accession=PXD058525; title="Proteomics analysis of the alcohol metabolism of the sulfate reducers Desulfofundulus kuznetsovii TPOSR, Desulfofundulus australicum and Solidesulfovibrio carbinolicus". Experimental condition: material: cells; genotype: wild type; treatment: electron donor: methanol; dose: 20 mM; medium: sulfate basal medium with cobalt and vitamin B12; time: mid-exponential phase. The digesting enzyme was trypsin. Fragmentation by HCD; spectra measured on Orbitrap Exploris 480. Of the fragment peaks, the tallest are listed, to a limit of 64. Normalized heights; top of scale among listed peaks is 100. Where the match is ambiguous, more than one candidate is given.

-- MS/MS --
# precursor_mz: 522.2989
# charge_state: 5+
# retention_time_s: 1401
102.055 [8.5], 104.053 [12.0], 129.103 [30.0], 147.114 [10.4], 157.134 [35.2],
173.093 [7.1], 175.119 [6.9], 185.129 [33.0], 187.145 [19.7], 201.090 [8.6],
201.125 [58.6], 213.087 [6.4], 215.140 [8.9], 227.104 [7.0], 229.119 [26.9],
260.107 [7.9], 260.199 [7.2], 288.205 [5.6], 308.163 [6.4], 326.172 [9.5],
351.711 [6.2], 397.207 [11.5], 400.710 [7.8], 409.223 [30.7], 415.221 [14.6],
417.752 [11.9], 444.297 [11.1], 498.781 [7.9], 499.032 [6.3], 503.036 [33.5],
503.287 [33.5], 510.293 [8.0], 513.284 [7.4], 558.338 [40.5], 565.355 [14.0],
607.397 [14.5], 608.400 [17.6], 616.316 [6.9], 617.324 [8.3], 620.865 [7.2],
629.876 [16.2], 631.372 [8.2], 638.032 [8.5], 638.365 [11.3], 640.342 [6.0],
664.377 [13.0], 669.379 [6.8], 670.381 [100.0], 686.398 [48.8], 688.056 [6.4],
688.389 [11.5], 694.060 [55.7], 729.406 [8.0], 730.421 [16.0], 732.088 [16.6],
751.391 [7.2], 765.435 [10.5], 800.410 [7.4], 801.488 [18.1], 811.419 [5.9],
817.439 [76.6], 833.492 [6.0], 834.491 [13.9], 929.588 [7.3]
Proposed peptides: {"LAETIAPARPGNSAESLKAVQDKLK": "99%"}
Chemical formula: C113H195N33O37
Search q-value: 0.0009
From protein: Periplasmic [NiFe] hydrogenase large subunit (C3Y92_13770, A0A4V0YR16)
Order not fixed by the main ion series: L1-A2, A8-A14, S16-L17, A19-K23
Matched peaks:
- y1, 147.114
- y2, 260.199
- y7, 801.488
- y8, 929.588
- y10 2+, 565.355
- y11 2+, 629.876
- y18 3+, 638.032
- y19 3+, 670.381
- y20 3+, 694.060
- y22 3+, 765.435
- b2, 185.129
- b4, 415.221
- y1-H2O, 129.103
- y11-H2O 2+, 620.865
- b4-H2O, 397.207
- b5-H2O, 510.293
- a2, 157.134
- Imm-E, 102.055
- y18 3+ isotope, 638.365
Likely co-fragmented peptide: DIMQNGVIR (2+, m/z 523.28): y1 175.119, b2 229.119, y2 288.205, y4 444.297, y5 558.338, y6 686.398, y7 817.439